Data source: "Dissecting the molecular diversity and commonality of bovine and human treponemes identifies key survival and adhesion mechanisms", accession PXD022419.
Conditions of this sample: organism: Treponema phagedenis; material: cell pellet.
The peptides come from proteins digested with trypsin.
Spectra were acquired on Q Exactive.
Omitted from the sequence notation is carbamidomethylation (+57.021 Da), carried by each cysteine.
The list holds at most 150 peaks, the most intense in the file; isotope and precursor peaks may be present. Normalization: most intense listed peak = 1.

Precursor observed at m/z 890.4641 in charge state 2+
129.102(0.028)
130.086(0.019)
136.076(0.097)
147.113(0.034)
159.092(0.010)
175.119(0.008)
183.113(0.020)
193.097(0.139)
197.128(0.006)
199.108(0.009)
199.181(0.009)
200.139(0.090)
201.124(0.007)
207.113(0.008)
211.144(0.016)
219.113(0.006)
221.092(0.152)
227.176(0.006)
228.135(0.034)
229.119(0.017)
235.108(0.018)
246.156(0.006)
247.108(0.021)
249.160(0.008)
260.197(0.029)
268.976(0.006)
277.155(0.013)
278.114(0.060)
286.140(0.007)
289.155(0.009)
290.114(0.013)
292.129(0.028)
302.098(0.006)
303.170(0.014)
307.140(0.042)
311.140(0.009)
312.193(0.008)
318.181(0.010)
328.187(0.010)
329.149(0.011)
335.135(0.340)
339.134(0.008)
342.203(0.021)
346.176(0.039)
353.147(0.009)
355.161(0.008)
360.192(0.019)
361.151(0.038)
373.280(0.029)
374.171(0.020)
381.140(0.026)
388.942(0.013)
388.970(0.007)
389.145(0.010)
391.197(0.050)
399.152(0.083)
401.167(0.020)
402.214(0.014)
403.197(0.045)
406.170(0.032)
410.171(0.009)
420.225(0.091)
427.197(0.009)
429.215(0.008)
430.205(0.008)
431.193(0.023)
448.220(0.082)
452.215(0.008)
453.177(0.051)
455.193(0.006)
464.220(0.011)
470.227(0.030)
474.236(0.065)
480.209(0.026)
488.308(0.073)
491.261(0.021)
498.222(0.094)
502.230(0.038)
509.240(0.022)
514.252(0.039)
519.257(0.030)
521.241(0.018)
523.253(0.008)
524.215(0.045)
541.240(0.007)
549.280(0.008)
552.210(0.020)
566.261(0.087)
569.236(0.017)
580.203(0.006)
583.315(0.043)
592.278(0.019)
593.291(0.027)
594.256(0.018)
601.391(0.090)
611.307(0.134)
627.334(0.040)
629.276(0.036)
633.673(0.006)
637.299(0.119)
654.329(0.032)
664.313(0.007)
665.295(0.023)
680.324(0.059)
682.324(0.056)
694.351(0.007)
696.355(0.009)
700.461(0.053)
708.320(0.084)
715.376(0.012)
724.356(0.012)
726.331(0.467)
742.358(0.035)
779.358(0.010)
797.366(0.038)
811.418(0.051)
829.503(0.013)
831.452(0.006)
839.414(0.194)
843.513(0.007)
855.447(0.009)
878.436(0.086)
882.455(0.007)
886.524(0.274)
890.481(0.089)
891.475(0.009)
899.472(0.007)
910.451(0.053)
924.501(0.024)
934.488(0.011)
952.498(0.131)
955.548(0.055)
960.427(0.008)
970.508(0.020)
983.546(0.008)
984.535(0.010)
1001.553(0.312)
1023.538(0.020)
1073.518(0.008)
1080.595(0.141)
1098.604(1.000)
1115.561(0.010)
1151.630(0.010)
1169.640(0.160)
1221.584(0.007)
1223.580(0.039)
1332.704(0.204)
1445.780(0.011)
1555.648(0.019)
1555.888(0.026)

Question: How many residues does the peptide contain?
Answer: 16 residues.

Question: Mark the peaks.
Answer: 129.10: y(1)-H2O | 130.09: y(1)-NH3 | 136.08: immonium Y | 147.11: y(1) | 193.10: a(2) | 199.18: int II-CO | 200.14: int NI-CO | 201.12: int EV-CO | 207.11: int YA-CO | 221.09: b(2) | 227.18: int II | 228.14: int NI | 229.12: int EV | 235.11: int YA | 249.16: int IY-CO | 260.20: y(2) | 277.16: int IY | 278.11: int YN | 286.14: int GEV | 302.10: int N[Deamidated]GE | 307.14: a(3) | 328.19: int VLD | 335.14: b(3) | 342.20: int EVL | 373.28: y(3) | 391.20: int YNI | 399.15: int PN[Deamidated]GE | 401.17: int N[Deamidated]GEV | 420.23: a(4) | 430.21: b(4)-H2O | 431.19: b(4)-NH3 | 448.22: b(4) | 488.31: y(4) | 498.22: int PN[Deamidated]GEV | 594.26: b(5)-NH3 | 601.39: y(5) | 611.31: int PN[Deamidated]GEVL | 654.33: a(6) | 664.31: b(6)-H2O | 665.30: b(6)-NH3 | 682.32: b(6) | 700.46: y(6) | 829.50: y(7) | 886.52: y(8) | 983.55: y(9)-H2O | 1001.55: y(9) | 1080.60: y(10)-H2O | 1098.60: y(10) | 1151.63: y(11)-H2O | 1169.64: y(11) | 1332.70: y(12) | 1445.78: y(13)

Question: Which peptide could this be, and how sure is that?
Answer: {"GYNIYAPN[Deamidated]GEVLDIIK": "99%"}

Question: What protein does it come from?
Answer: Mannitol dehydrogenase family protein (FUT82_00220, A0AAE6M5X3, Treponema phagedenis), residues 140 to 155 (other genes whose proteins hold it: 1).

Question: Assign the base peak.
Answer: m/z 1098.604 is assigned as y(10), that is, the last 10 residues (PNGEVLDIIK), charge 1+.

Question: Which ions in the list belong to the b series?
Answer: b2, b3, b4 and b6.